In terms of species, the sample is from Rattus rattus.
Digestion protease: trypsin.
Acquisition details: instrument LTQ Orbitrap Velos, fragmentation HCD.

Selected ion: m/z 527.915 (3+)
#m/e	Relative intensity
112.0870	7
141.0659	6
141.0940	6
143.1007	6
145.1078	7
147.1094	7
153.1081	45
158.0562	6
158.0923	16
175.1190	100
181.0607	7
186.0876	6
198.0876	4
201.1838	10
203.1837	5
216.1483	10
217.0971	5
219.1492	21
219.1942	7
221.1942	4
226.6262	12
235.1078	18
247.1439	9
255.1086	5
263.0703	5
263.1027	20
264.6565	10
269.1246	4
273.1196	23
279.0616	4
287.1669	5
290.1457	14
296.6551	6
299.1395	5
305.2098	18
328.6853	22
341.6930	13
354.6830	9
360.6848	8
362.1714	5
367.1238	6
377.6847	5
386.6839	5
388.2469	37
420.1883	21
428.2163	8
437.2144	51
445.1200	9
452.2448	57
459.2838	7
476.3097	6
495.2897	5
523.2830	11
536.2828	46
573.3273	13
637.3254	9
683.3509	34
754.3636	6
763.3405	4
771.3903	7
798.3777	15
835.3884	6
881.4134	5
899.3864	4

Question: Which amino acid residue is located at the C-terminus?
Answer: Arginine, i.e. R.

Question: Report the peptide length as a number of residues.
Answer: 10 residues long.

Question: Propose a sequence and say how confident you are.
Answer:
1. [+304.2054]-M[+15.9949]ANM[+15.9949]DFVFDR 99%

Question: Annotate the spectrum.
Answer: 112.0870 -> R-NH3 immonium, 158.0923 -> y1-NH3, 175.1190 -> y1, 186.0876 -> int(AN), 219.1492 -> int(FV-CO), 235.1078 -> int(DF-CO), 247.1439 -> int(FV), 263.0703 -> int(M[+15.9949]D), 263.1027 -> int(DF), 273.1196 -> y2-NH3, 290.1457 -> y2, 305.2098 -> whole tag, 362.1714 -> int(DFV), 420.1883 -> y3-NH3, 437.2144 -> y3, 452.2448 -> b1, 459.2838 -> b2-CH4SO, 495.2897 -> a2, 523.2830 -> b2, 536.2828 -> y4, 573.3273 -> b3-CH4SO, 637.3254 -> b3, 683.3509 -> y5, 798.3777 -> y6, 835.3884 -> b5-CH4SO, 881.4134 -> y7-CH4SO, 899.3864 -> b5

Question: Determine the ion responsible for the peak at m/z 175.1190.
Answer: The signal at m/z 175.1190 corresponds to y1, namely the last residue (R), charge 1+.